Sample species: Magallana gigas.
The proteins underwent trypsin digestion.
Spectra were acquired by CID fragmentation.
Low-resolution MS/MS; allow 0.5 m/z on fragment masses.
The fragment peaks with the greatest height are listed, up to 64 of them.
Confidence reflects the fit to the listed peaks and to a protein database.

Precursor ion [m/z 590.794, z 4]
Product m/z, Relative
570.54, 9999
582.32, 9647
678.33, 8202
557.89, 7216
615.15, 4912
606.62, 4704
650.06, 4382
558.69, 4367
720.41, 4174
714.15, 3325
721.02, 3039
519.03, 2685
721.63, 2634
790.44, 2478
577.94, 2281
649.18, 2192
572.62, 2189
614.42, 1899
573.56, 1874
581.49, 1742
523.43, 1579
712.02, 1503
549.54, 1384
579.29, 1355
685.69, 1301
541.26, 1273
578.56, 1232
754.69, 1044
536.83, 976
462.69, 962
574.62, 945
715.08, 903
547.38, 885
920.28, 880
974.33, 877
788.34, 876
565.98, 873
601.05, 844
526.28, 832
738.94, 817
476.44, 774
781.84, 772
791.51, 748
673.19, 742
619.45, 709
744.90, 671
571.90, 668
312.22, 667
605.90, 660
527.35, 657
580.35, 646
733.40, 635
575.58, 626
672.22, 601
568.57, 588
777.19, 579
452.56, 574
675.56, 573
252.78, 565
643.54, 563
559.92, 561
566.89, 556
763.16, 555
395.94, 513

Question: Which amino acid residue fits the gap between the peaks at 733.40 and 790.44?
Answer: Gap: 57.04 | Match: glycine (G) | Residue mass: 57.02

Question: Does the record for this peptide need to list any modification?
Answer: Yes, it bears oxidation on M6.

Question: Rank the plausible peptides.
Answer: QAESQM(ox)DKGAALPNLGNDAASKK, 0.99

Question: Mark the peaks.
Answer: y5++ 252.78, y8++ 395.94, b5-H2O+ 526.28, y11++ 557.89, y18+++ 606.62, y12++ 614.42, y6+ 619.45, y19+++ 649.18, y13++ 650.06, b6-H2O+ 673.19, y20+++ 678.33, y14++ 685.69, y15++ 714.15, b14-H2O++ 720.41, y7+ 733.40, b22+++ or y22-H2O+++ 738.94, b7-H2O+ 788.34, y8+ 790.44, y8+ 13C 791.51, b9-NH3+ 974.33

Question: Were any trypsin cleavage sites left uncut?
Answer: Missed cleavage count: 2; located after K8 and K22.

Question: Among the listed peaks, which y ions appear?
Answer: y5, y6, y7, y8, y11, y12, y13, y14, y15, y18, y19 and y20.

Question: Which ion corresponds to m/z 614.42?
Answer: m/z 614.42 = y12++; the last 12 residues (LPNLGNDAASKK), charge 2+.

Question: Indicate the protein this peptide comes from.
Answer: Talin-1 (A0A8W8NQ89), residues 496 to 518 (other genes whose proteins hold it: 2).